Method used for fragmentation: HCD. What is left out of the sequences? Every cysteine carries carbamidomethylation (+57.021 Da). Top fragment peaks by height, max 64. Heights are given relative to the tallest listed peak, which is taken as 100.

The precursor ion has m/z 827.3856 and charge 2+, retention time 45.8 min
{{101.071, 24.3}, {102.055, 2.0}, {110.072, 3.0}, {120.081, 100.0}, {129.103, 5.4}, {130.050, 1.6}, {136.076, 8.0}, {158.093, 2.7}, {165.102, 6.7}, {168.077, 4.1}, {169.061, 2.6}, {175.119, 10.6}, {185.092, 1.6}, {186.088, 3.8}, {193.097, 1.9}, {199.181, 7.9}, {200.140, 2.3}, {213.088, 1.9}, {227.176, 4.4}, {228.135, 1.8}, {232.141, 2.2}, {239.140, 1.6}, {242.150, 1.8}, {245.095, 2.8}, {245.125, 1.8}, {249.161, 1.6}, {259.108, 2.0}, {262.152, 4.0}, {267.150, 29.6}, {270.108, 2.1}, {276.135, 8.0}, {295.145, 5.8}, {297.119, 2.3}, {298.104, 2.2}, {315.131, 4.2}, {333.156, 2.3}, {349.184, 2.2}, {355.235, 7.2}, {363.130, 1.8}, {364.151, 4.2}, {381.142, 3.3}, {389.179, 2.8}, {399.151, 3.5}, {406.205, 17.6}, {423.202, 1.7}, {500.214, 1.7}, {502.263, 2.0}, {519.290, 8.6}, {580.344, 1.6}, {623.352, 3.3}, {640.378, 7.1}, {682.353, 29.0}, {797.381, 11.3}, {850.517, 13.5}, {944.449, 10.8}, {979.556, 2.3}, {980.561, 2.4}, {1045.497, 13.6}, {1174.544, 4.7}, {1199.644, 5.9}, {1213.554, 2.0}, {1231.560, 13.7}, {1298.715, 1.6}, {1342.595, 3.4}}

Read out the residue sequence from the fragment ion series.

Converting the precursor at m/z 827.3856 (2+) to neutral mass gives 1652.757 Da.

y ions, from the C-terminus, starting at water plus a proton (19.018):
y1 175.119: +156.101 = R
y2 262.152: +87.033 = S
y3 349.184: +87.032 = S
y4 406.205: +57.021 = G
y5 519.290: +113.085 = L/I
y6 682.353: +163.063 = Y
y7 797.381: +115.028 = D
y8 944.449: +147.068 = F
y9 1045.497: +101.048 = T
y10 1174.544: +129.047 = E
y11 1231.560: +57.016 = G
Spacing between the final y ion and MH+: 422.20 = a gap that this step does not resolve

b ions: N-terminus first, starting mass one proton (1.007):
b2 295.145: +294.138 = perhaps F + F
b3 423.202: +128.057 = Q

From these steps alone: [294.138 Da]QGETFDYLGSSR. Read L as L or I.

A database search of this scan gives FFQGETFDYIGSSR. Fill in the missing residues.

FF accounts for the 294.138 gap (calc. 294.137).
Peptide mass: 1652.747 Da (calculated).

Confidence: 99%
Peak identities: {"Q immonium": 101.071, "E immonium": 102.055, "F immonium": 120.081, "Y immonium": 136.076, "y1-NH3+": 158.093, "y1+": 175.119, "internal QG": 186.088, "y2-NH3+": 245.125, "y2+": 262.152, "a2+": 267.150, "internal FQ": 276.135, "b2+": 295.145, "internal QGE-H2O": 297.119, "internal QGE": 315.131, "internal FQG": 333.156, "y3+": 349.184, "internal TFD": 364.151, "y4-NH3+": 389.179, "y4+": 406.205, "b3+": 423.202, "y5-NH3+": 502.263, "y5+": 519.290, "y6+": 682.353, "y7+": 797.381, "y8+": 944.449, "y9+": 1045.497, "y10+": 1174.544, "y11-H2O+": 1213.554, "y11+": 1231.560, "y12-NH3+": 1342.595}